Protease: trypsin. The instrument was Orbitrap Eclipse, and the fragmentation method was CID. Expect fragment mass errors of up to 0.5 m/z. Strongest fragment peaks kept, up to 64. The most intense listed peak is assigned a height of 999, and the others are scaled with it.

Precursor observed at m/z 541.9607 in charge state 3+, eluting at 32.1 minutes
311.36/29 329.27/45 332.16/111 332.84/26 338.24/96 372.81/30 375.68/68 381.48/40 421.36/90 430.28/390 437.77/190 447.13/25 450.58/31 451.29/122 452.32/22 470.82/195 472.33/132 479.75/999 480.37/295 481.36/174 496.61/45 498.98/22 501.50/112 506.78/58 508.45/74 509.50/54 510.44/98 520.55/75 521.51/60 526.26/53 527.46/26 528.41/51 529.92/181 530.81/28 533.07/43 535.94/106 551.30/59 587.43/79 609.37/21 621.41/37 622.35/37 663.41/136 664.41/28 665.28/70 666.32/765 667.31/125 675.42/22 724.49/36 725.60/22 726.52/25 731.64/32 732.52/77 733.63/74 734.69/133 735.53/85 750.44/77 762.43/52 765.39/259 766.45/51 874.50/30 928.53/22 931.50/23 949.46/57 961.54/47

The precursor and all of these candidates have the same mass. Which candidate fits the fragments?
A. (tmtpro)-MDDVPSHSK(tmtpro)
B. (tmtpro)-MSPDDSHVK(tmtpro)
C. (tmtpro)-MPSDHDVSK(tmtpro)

Answer: A ((tmtpro)-MDDVPSHSK(tmtpro)). The b and y ions that match come to 12 for A, 4 for B and 4 for C.

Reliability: 98%
Assignments:
338.24 → y3++
421.36 → y5-H2O++
430.28 → y5++
451.29 → y1
452.32 → y1 M+1
470.82 → y6-H2O++
479.75 → y6++
535.94 → parent-H2O+++
551.30 → b2
666.32 → b3
667.31 → b3 M+1
675.42 → y3
762.43 → y4
765.39 → b4
766.45 → b4 M+1
949.46 → b6